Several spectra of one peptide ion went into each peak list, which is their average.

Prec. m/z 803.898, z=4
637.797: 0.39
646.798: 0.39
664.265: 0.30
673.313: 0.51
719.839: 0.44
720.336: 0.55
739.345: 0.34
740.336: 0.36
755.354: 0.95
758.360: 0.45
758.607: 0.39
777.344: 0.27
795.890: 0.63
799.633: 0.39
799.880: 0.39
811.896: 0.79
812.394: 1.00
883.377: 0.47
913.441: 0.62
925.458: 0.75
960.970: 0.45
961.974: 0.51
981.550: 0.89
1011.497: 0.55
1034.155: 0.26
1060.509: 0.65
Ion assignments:
b13-H2O²⁺: 637.797
b13²⁺: 646.798
b14-H2O²⁺: 673.313
y12²⁺: 719.839
y12²⁺ M+1: 720.336
b15²⁺: 739.345
y13²⁺: 755.354
b16²⁺: 795.890
precursor-NH3⁴⁺: 799.633
precursor-NH3⁴⁺ M+1: 799.880
y14²⁺: 811.896
y14²⁺ M+1: 812.394
y7: 883.377
b10: 913.441
y16²⁺: 925.458
y17²⁺: 960.970
y18²⁺: 1011.497
b11: 1060.509
Leading candidate: IAVGGHSYGAFMTANLLAHAPHLFC[Carbamidomethyl]C[Carbamidomethyl]GIAR [0.90]
Modifications: carbamidomethylation on C25 and carbamidomethylation on C26
Calculated mass: 3211.5630 Da
Share of listed intensity explained: 75%
Stretches of unproven order: I1-A10, H19-L23, F24-R30

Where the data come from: The origin of the sample is Zea mays. Fragmentation by CID.